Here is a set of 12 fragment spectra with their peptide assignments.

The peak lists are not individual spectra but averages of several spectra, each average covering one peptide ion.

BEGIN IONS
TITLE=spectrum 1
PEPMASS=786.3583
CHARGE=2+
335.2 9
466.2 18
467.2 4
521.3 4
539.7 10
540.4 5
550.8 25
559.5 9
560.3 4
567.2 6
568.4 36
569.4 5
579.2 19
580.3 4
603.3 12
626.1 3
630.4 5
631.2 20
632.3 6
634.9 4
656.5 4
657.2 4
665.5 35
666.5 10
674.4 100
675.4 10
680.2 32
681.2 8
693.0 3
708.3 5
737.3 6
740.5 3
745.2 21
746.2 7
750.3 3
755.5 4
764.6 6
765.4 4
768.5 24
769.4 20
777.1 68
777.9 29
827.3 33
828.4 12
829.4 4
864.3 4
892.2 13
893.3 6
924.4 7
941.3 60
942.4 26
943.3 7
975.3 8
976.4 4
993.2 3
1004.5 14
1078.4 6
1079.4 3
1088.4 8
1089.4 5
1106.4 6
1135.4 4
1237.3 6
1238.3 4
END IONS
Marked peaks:
* 335.2 = y2
* 466.2 = y3
* 579.2 = y4
* 680.2 = y5
* 827.3 = y6
* 941.3 = y7
* 1078.4 = y8
* 539.7 = y8^2+
* 1135.4 = y9
* 568.4 = y9^2+
* 674.4 = y11^2+
* 631.2 = b6
* 745.2 = b7
* 892.2 = b8
* 1106.4 = b10
* 924.4 = y7-NH3
* 975.3 = b9-H2O
* 1088.4 = b10-H2O
* 864.3 = a8
* 777.1 = precursor-H2O^2+
* 467.2 = y3 13C
* 580.3 = y4 13C
* 632.3 = b6 13C
* 681.2 = y5 13C
* 746.2 = b7 13C
* 828.4 = y6 13C
* 893.3 = b8 13C
* 942.4 = y7 13C
* 1079.4 = y8 13C
Proposed sequence: Q[Gln->pyro-Glu]LPDGHNFTLMC[Carbamidomethyl]R - high, 99%

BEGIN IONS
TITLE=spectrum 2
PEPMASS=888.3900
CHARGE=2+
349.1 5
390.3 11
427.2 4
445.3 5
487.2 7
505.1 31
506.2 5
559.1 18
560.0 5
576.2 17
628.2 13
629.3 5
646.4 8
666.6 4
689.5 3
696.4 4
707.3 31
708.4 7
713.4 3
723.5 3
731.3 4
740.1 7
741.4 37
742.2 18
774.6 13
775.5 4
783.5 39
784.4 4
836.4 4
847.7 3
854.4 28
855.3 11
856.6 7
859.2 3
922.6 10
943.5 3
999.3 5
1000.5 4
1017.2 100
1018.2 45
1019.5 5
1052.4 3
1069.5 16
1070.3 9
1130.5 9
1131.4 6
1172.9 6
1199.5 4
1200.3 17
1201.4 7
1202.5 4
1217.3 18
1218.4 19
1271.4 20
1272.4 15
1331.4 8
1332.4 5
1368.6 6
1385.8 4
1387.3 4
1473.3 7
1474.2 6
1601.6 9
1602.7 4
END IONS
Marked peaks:
* 390.3 = y4
* 505.1 = y5
* 576.2 = y6
* 707.3 = y7
* 854.4 = y8
* 1017.2 = y9
* 1130.5 = y10
* 1217.3 = y11
* 1331.4 = y12
* 783.5 = y14^2+
* 445.3 = b4
* 559.1 = b5
* 646.4 = b6
* 922.6 = b8
* 1069.5 = b9
* 1200.3 = b10
* 1271.4 = b11
* 1601.6 = b15
* 487.2 = y5-H2O
* 836.4 = y8-H2O
* 999.3 = y9-H2O
* 1199.5 = y11-H2O
* 427.2 = b4-H2O
* 628.2 = b6-H2O
* 741.4 = b7-H2O
* 1052.4 = b9-NH3
* 1368.6 = b12-H2O
* 731.3 = a7
* 506.2 = y5 13C
* 560.0 = b5 13C
* 708.4 = y7 13C
* 855.3 = y8 13C
* 1018.2 = y9 13C
* 1070.3 = b9 13C
* 1131.4 = y10 13C
* 1201.4 = b10 13C
* 1272.4 = b11 13C
* 1332.4 = y12 13C
* 1602.7 = b15 13C
Proposed sequence: Q[Gln->pyro-Glu]VSFNSIYM[Oxidation]MADSGAR - high, 99%

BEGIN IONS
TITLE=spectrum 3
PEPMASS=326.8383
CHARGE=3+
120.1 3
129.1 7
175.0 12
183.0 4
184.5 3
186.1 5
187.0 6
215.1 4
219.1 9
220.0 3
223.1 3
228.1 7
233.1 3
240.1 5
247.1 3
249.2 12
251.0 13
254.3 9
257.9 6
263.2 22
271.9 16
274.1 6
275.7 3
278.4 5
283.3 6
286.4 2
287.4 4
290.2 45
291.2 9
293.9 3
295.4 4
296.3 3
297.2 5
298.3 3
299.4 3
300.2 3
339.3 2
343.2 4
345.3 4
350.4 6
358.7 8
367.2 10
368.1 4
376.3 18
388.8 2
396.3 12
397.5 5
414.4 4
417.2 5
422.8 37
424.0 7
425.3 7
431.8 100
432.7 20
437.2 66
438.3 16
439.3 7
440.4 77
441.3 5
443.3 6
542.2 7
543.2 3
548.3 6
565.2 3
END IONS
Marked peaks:
* 175.0 = y1
* 290.2 = y2
* 437.2 = y3
* 219.1 = y3^2+
* 565.2 = y4
* 376.3 = y6^2+
* 440.4 = y7^2+
* 228.1 = b2
* 542.2 = b5
* 271.9 = b5^2+
* 367.2 = y6-H2O^2+
* 120.1 = Imm-F
* 438.3 = y3 13C
* 543.2 = b5 13C
Proposed sequence: VKGEQFDR - high, 99%

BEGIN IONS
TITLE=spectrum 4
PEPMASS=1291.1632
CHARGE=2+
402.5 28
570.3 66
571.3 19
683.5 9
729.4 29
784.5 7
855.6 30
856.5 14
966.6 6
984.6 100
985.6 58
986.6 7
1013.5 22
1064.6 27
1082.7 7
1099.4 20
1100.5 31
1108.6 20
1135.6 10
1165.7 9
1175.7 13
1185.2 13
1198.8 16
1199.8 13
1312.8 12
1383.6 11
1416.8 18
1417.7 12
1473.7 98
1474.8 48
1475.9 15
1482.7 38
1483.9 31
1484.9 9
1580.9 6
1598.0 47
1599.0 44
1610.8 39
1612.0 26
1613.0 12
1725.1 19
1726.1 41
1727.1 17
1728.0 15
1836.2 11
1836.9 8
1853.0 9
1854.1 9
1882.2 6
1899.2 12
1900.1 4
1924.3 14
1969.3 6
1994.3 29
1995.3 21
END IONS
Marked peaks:
* 402.5 = y3
* 570.3 = y5
* 683.5 = y6
* 784.5 = y7
* 855.6 = y8
* 984.6 = y9
* 1099.4 = y10
* 1198.8 = y11
* 1416.8 = y13
* 1473.7 = y14
* 1610.8 = y15
* 1725.1 = y16
* 1853.0 = y17
* 1924.3 = y18
* 1013.5 = y19^2+
* 729.4 = b7
* 1108.6 = b10
* 1165.7 = b11
* 1312.8 = b12
* 1383.6 = b13
* 1482.7 = b14
* 1598.0 = b15
* 966.6 = y9-H2O
* 1082.7 = y10-NH3
* 1175.7 = y22-H2O^2+
* 1580.9 = b15-NH3
* 1882.2 = b18-NH3
* 571.3 = y5 13C
* 856.5 = y8 13C
* 985.6 = y9 13C
* 1199.8 = y11 13C
* 1417.7 = y13 13C
* 1474.8 = y14 13C
* 1599.0 = b15 13C
* 1612.0 = y15 13C
* 1854.1 = y17 13C
Proposed sequence: NVVMITAQNHGFAVDEATLPANLR - high, 99%

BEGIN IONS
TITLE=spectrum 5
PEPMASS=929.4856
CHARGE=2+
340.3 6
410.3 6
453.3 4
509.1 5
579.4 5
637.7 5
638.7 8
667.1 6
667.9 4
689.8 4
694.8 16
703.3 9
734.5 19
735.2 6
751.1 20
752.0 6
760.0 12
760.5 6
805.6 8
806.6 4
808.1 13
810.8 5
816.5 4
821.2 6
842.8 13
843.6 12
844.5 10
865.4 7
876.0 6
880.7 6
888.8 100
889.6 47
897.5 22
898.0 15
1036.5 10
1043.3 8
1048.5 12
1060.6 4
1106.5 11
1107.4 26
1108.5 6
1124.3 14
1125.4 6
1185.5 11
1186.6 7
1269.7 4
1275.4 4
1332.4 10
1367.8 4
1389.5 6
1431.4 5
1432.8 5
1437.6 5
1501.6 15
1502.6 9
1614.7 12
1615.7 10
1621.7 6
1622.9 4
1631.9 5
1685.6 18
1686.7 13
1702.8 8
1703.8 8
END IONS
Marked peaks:
* 340.3 = y3
* 453.3 = y4
* 734.5 = y7
* 805.6 = y8
* 1048.5 = y10
* 1185.5 = y11
* 1332.4 = y12
* 865.4 = y16^2+
* 1124.3 = b10
* 703.3 = b13^2+
* 760.0 = b14^2+
* 1631.9 = b15
* 1702.8 = b16
* 509.1 = b5-NH3
* 1036.5 = b9-NH3
* 1106.5 = b10-H2O
* 1107.4 = b10-NH3
* 1275.4 = b12-NH3
* 1501.6 = b14-NH3
* 1614.7 = b15-NH3
* 806.6 = y8 13C
* 1108.5 = b10-NH3 13C
* 1125.4 = b10 13C
* 1186.6 = y11 13C
* 1502.6 = b14-NH3 13C
* 1615.7 = b15-NH3 13C
* 1703.8 = b16 13C
Proposed sequence: QAQVVM[Oxidation]HDQAPALIIAH - high, 99%

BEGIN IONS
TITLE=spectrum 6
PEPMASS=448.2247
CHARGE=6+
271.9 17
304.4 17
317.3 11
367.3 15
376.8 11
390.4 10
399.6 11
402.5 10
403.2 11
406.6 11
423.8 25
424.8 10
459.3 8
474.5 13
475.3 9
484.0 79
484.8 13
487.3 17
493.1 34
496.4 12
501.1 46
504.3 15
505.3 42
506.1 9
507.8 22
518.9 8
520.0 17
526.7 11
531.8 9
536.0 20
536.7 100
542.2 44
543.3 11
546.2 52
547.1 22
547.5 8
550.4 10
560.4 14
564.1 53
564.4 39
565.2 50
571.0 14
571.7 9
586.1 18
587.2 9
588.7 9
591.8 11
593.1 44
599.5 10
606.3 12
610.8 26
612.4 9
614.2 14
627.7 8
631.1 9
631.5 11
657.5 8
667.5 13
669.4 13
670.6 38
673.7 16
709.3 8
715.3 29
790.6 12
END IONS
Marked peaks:
* 317.3 = y3
* 542.2 = y5
* 657.5 = y6
* 484.0 = y9^2+
* 504.3 = b4
* 564.4 = b8^2+
* 670.6 = b10^2+
* 493.1 = b11^3+
* 673.7 = y12^2+ or y17^3+
* 543.3 = y5 13C
Proposed sequence: RFEAYHWHVIHEIDGHDPQAVK - high, 99%

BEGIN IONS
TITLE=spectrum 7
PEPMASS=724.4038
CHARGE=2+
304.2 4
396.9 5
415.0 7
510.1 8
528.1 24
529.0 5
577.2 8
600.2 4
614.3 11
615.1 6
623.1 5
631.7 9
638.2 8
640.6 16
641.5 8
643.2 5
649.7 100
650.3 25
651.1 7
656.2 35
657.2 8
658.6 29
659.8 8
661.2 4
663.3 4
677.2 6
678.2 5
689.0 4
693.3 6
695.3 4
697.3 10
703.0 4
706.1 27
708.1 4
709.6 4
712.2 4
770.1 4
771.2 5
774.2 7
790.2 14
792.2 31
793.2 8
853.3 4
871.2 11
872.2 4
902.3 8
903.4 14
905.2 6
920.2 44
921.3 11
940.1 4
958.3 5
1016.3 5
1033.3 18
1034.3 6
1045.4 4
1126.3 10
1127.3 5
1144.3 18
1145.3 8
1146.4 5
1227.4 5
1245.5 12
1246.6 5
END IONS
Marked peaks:
* 577.2 = y6
* 792.2 = y9
* 920.2 = y10
* 1033.3 = y11
* 415.0 = b4
* 528.1 = b5
* 656.2 = b6
* 770.1 = b8
* 871.2 = b9
* 958.3 = b10
* 1045.4 = b11
* 1144.3 = b12
* 1245.5 = b13
* 774.2 = y9-H2O
* 902.3 = y10-H2O
* 1016.3 = y11-NH3
* 510.1 = b5-H2O
* 638.2 = b6-H2O
* 695.3 = b7-H2O
* 853.3 = b9-H2O
* 1126.3 = b12-H2O
* 1227.4 = b13-H2O
* 529.0 = b5 13C
* 657.2 = b6 13C
* 793.2 = y9 13C
* 872.2 = b9 13C
* 921.3 = y10 13C
* 1034.3 = y11 13C
* 1145.3 = b12 13C
* 1246.6 = b13 13C
Proposed sequence: VTTIIQGGTSSVTAL - high, 99%

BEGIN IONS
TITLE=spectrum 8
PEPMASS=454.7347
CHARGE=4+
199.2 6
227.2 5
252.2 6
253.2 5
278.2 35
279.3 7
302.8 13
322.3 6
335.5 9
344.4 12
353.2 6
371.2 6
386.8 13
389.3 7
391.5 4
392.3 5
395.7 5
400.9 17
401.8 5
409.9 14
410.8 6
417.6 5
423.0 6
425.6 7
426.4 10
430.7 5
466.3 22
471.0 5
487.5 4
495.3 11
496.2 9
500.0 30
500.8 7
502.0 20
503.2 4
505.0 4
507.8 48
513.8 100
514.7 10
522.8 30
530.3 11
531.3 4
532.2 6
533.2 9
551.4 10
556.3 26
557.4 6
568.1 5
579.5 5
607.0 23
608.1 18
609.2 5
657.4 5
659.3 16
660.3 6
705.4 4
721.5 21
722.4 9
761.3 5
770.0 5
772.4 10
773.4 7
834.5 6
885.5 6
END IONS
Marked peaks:
* 278.2 = y2
* 530.3 = y4
* 659.3 = y5
* 772.4 = y6
* 885.5 = y7
* 500.0 = y8^2+
* 556.3 = y9^2+
* 607.0 = y10^2+
* 657.4 = y11^2+
* 389.3 = b3
* 302.8 = b5^2+
* 409.9 = b7^2+
* 466.3 = b8^2+
* 522.8 = b9^2+
* 579.5 = b10^2+
* 770.0 = b13^2+
* 400.9 = b7-H2O^2+
* 507.8 = b13-H2O^3+
* 386.8 = y6^2+ or b10^3+
* 513.8 = b13^3+ or b9-H2O^2+
* 531.3 = y4 13C
* 660.3 = y5 13C
Proposed sequence: NHHNTTILLIEHDMK - high, 99%

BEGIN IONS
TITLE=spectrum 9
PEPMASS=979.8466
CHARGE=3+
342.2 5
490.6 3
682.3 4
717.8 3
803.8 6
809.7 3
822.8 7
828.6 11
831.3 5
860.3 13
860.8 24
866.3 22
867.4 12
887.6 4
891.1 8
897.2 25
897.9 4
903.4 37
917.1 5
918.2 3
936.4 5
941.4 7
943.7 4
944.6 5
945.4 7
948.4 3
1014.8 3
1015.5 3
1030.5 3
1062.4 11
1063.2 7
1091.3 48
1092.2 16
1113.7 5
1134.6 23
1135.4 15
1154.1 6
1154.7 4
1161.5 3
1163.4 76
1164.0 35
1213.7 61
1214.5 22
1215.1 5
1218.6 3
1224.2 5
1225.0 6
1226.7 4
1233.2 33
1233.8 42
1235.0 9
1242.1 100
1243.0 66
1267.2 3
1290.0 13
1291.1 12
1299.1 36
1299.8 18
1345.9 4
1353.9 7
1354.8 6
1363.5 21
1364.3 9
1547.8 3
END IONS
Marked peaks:
* 1113.7 = y9
* 1226.7 = y10
* 682.3 = y11^2+
* 1547.8 = y13
* 831.3 = y14^2+
* 917.1 = y16^2+
* 1062.4 = y18^2+
* 1091.3 = y19^2+
* 1134.6 = y20^2+
* 1163.4 = y21^2+
* 1213.7 = y22^2+
* 1242.1 = y23^2+
* 828.6 = y23^3+
* 1299.1 = y24^2+
* 342.2 = b3
* 1154.1 = y21-H2O^2+
* 1233.2 = y23-H2O^2+
* 860.3 = y24-H2O^3+
* 866.3 = y24^3+ or y15^2+
* 1290.0 = y24-H2O^2+ or y24-NH3^2+
* 1363.5 = y25^2+ or y11
Proposed sequence: VLEIGTGSGYQTAILAHLVQHVC[Carbamidomethyl]SVER - high, 99%

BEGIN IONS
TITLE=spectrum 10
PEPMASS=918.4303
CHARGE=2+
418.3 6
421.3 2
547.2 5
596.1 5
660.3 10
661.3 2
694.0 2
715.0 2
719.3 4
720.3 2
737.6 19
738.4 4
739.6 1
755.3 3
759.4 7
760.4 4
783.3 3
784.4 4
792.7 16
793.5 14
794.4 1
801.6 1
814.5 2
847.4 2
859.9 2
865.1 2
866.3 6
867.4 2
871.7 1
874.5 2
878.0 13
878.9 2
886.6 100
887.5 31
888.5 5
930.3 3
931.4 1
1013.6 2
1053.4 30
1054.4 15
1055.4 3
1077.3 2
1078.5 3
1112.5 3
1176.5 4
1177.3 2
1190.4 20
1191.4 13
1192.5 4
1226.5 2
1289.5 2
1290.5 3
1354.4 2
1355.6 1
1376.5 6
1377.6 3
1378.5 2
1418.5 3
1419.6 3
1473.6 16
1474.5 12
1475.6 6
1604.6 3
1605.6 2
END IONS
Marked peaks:
* 418.3 = y4
* 547.2 = y5
* 660.3 = y6
* 759.4 = y7
* 1053.4 = y9
* 1190.4 = y10
* 1376.5 = y11
* 1473.6 = y12
* 737.6 = y12^2+
* 783.3 = b6
* 930.3 = b7
* 1077.3 = b8
* 1176.5 = b9
* 1289.5 = b10
* 1418.5 = b11
* 1604.6 = b13
* 755.3 = a6
* 661.3 = y6 13C
* 760.4 = y7 13C
* 931.4 = b7 13C
* 1054.4 = y9 13C
* 1177.3 = b9 13C
* 1191.4 = y10 13C
* 1377.6 = y11 13C
* 1419.6 = b11 13C
* 1474.5 = y12 13C
* 1605.6 = b13 13C
Proposed sequence: SM[Oxidation]QPWHFFVIEGEGR - high, 99%

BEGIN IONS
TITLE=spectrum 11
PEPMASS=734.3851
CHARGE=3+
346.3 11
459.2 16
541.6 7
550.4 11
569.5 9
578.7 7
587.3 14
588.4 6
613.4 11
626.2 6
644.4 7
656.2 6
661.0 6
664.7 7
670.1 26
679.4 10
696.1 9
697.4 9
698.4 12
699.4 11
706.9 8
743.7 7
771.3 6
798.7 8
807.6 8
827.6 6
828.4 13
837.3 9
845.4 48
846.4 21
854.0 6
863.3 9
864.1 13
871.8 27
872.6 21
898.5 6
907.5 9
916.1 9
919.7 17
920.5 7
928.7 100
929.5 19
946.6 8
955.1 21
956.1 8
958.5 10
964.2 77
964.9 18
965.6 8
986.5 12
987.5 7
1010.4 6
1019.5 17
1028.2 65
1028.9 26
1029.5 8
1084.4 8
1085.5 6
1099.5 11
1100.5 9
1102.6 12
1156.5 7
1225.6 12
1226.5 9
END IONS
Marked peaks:
* 346.3 = y3
* 459.2 = y4
* 587.3 = y5
* 845.4 = y7
* 958.5 = y8
* 1102.6 = y10
* 837.3 = y16^2+
* 916.1 = y18^2+
* 986.5 = b11
* 1099.5 = b12
* 550.4 = b12^2+
* 1156.5 = b13
* 928.7 = b19^2+
* 964.2 = b20^2+
* 1028.2 = b21^2+
* 698.4 = y6-H2O
* 697.4 = b8-NH3
* 1225.6 = b14-H2O
* 613.4 = b14-H2O^2+
* 670.1 = b15-H2O^2+
* 919.7 = b19-H2O^2+
* 955.1 = b20-H2O^2+
* 588.4 = y5 13C
* 846.4 = y7 13C
* 987.5 = b11 13C
* 1100.5 = b12 13C
* 1226.5 = b14-H2O 13C
Proposed sequence: VGTISANAGTNLGSLEEQLAQK - high, 99%

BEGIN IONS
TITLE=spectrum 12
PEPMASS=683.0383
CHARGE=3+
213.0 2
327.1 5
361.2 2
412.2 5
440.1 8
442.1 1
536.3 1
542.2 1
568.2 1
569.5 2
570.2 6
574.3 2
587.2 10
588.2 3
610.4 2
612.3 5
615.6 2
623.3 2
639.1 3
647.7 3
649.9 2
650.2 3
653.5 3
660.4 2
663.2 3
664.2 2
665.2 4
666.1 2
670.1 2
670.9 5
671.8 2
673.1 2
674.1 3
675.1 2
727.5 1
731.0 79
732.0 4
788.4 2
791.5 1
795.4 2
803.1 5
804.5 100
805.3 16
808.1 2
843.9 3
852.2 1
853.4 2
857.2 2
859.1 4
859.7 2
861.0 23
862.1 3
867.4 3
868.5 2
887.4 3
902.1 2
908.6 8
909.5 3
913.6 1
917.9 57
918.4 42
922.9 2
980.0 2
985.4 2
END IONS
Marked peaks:
* 731.0 = y14^2+
* 804.5 = y15^2+
* 861.0 = y16^2+
* 917.9 = y17^2+
* 327.1 = b3
* 440.1 = b4
* 587.2 = b5
* 867.4 = b8-NH3
* 588.2 = b5 13C
Proposed sequence: VLNIFPSIDTGVC[Carbamidomethyl]AASVRK - fairly high, 90%

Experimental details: organism=Escherichia coli. MS2 fragmentation method: CID. Fragment masses are of low resolution, good to about 0.5 m/z.